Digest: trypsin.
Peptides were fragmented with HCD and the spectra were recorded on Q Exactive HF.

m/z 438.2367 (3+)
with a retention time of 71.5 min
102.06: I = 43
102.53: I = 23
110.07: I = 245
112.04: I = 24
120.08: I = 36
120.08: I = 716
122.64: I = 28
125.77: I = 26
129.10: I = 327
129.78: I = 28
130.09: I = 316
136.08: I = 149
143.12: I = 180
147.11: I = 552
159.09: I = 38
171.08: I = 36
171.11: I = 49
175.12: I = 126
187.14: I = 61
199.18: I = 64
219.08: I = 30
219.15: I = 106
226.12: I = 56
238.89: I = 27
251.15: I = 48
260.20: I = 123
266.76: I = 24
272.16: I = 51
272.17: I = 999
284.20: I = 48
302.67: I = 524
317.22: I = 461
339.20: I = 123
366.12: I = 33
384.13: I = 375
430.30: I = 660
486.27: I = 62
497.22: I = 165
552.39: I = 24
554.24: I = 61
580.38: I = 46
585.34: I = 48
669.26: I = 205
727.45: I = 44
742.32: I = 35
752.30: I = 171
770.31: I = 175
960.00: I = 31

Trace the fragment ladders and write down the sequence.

The 3+ precursor ion, m/z 438.2367, has neutral mass 1311.688 Da.

Take water plus a proton (19.018) as the start and read the y series from the C-terminus:
y1 147.11: +128.09 = K
y2 260.20: +113.09 = L/I
y3 317.22: +57.02 = G
y4 430.30: +113.08 = L/I
Difference between MH+ and the last y ion: 882.40 = a gap (residues unknown)

Starting from a proton (1.007), the b series reads from the N-terminus:
b? 384.13: +383.12 = a gap (residues unknown)
b? 497.22: +113.09 = L/I
b? 554.24: +57.02 = G
b? 669.26: +115.02 = D
b? 770.31: +101.05 = T

Across the two ladders, b 770.31 to the complement of y 430.30: 113.09 = L/I

What the steps support is [383.12 Da]LGDTLLGLK; they leave the rest open. L stands for leucine or isoleucine, which have the same mass.

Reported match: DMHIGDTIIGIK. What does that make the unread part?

- DMH: calculated 383.126, observed 383.12
Whole peptide: calculated 1311.686 Da, measured 1311.688.

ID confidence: 0.99
Fragment assignments: [(110.07, "imm H"), (129.10, "y1-H2O"), (130.09, "y1-NH3"), (143.12, "IG-CO internal"), (147.11, "y1"), (171.11, "IG internal"), (219.08, "a2"), (251.15, "HI internal"), (260.20, "y2"), (284.20, "IIG internal"), (317.22, "y3"), (366.12, "b3-H2O"), (384.13, "b3"), (430.30, "y4"), (497.22, "b4"), (554.24, "b5"), (669.26, "b6"), (742.32, "a7"), (752.30, "b7-H2O"), (770.31, "b7")]